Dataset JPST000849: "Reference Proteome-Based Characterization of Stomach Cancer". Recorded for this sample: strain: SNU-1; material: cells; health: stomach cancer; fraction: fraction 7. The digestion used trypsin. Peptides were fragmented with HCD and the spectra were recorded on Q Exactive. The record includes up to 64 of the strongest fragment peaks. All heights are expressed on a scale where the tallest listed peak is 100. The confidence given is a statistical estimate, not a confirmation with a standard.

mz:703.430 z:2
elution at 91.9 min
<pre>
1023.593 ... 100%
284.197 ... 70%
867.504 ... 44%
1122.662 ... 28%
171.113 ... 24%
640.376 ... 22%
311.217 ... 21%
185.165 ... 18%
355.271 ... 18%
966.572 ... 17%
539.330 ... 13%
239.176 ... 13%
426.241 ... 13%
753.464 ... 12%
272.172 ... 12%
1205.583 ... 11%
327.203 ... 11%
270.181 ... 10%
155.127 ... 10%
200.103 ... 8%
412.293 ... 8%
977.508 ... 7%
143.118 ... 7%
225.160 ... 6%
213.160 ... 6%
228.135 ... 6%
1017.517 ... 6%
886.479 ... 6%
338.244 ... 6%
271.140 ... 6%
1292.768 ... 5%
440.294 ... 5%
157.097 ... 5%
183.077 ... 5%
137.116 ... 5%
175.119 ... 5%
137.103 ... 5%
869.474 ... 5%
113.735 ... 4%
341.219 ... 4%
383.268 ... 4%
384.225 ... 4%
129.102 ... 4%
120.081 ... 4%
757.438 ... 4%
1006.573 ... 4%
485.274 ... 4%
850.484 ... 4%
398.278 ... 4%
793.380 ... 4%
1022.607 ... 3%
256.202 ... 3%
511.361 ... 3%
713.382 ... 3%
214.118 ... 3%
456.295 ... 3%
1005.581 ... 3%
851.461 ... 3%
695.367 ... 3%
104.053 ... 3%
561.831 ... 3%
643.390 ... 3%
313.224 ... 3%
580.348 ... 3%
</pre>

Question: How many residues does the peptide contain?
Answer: 14 residues long.

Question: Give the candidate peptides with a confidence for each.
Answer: LGLVGVNLTLDGVK[+8.0142]
Reliability: 99%

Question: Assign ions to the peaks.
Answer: y(10) = 1023.593 | b(3) = 284.197 | y(8) = 867.504 | y(11) = 1122.662 | b(2) = 171.113 | y(6) = 640.376 | y(3) = 311.217 | internal LV-CO = 185.165 | a(4) = 355.271 | y(9) = 966.572 | y(5) = 539.330 | y(4) = 426.241 | y(7) = 753.464 | internal VNL = 327.203 | internal GLV = 270.181 | y(1) = 155.127 | a(2) = 143.118 | internal LV = 213.160 | internal NL = 228.135 | internal GVN = 271.140 | y(13) = 1292.768 | internal VG = 157.097 | y(1)-H2O = 137.116 | b(4) = 383.268 | internal GVNL = 384.225 | internal VG-CO = 129.102 | y(10)-NH3 = 1006.573 | y(8)-NH3 = 850.484 | a(3) = 256.202 | internal VN = 214.118 | y(10)-H2O = 1005.581 | y(11)^2+ = 561.831

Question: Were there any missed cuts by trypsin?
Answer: No, none.

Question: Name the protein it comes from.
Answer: ATP-citrate synthase (ACLY, P53396), residues 69 to 82.

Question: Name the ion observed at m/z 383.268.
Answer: The m/z 383.268 peak is b(4), meaning the first 4 residues (LGLV), charge 1+.

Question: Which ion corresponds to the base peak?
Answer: The identity of the m/z 1023.593 peak is y(10): the last 10 residues (GVNLTLDGVK), charge 1+.